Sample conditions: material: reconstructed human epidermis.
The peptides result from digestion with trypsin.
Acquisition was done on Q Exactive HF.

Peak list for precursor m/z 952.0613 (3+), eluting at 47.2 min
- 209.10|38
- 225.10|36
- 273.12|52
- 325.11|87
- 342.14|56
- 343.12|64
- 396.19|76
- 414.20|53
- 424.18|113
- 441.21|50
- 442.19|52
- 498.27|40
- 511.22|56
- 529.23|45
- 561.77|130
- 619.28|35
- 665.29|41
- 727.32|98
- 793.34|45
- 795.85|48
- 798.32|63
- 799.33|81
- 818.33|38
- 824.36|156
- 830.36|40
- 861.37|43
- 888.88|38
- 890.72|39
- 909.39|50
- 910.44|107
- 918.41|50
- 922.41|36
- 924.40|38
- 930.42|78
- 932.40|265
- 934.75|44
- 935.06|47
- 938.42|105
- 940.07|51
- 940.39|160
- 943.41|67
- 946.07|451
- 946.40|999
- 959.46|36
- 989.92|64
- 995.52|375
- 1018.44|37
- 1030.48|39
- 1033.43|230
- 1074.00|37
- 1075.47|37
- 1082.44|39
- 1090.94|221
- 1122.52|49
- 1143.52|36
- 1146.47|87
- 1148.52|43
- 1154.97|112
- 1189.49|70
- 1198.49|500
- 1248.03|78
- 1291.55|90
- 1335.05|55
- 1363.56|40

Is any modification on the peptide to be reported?
No modification to report.

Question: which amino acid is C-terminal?
R = arginine.

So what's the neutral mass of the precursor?
2853.162 Da [(m/z − 1.00728) × 3].

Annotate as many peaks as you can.
y10 (1122.52), y10²⁺ (561.77), y11²⁺ +D (619.28), y13²⁺ +SE (727.32), y14²⁺ +H (795.85), y15²⁺ +G (824.36), y16²⁺ +E (888.88), y17²⁺ +S (932.40), y18²⁺ +D (989.92), y19²⁺ +S (1033.43), y20²⁺ +D (1090.94), y21²⁺ +Q (1154.97), y22²⁺ +S (1198.49), y23²⁺ +V (1248.03), y24²⁺ +S (1291.55), y25²⁺ +S (1335.05), y26²⁺ +G (1363.56), y26³⁺ (909.39), b3 +QGS (273.12), b22²⁺ (1189.49), y20-NH3²⁺ (1082.44), y21-NH3²⁺ (1146.47), b4-H2O (342.14), b4-NH3 (343.12), b5-H2O (441.21), b5-NH3 (442.19), b6-NH3 (529.23), p-H2O³⁺ (946.07), p-NH3³⁺ (946.40), int. HS (225.10)

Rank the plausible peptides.
QGSSVSQDSDSEGHSEDSERWSGSASR (confident, 99%)